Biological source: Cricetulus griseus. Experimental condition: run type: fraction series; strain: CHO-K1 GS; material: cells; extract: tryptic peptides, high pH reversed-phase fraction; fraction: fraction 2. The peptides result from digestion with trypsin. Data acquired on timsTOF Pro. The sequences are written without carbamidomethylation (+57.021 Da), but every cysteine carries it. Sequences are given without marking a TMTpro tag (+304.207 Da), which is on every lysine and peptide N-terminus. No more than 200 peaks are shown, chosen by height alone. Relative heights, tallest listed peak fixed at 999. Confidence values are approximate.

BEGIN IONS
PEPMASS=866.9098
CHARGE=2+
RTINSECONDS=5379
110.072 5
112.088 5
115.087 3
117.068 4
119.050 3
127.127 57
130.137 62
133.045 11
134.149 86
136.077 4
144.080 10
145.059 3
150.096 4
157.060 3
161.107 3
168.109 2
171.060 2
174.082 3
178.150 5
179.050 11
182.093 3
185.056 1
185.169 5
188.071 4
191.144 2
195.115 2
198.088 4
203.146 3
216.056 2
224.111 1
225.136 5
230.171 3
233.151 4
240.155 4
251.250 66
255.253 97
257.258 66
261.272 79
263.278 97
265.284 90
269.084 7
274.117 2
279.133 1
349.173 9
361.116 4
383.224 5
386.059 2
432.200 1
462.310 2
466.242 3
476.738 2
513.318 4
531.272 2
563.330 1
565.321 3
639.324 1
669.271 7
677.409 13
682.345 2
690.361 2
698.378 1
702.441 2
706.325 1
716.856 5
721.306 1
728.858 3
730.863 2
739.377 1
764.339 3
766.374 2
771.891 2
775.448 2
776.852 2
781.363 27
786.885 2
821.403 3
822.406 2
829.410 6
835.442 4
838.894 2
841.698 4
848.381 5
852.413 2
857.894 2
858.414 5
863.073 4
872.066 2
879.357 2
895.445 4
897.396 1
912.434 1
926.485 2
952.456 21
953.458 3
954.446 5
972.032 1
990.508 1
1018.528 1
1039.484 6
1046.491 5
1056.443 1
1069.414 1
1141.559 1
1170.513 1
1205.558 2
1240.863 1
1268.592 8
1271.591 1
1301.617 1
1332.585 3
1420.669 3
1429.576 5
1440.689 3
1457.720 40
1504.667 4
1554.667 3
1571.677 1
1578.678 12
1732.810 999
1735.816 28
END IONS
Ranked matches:
1) CVICDSYVRPC (strong, 90%)
Precursor mass error: -1.0 ppm; Explained intensity: 63%; Cleavages seen: 8 of 10; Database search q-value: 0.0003; Observed mass: 1731.805 Da; Cleavage: one end was not made by the enzyme
Annotated peaks:
mz,ion
112.088,immonium R-NH3
127.127,reporter
130.137,reporter
134.149,reporter
136.077,immonium Y
179.050,y1
432.200,y3
531.272,y4
677.409,b3
764.339,y6-NH3
781.363,y6
857.894,prec-H2O²⁺
858.414,prec-NH3²⁺
879.357,y7-NH3
952.456,b5
953.458,b5 iso1
1039.484,b6
1056.443,y8
1268.592,y10
1301.617,b8
1440.689,b9-NH3
1457.720,b9
1732.810,prec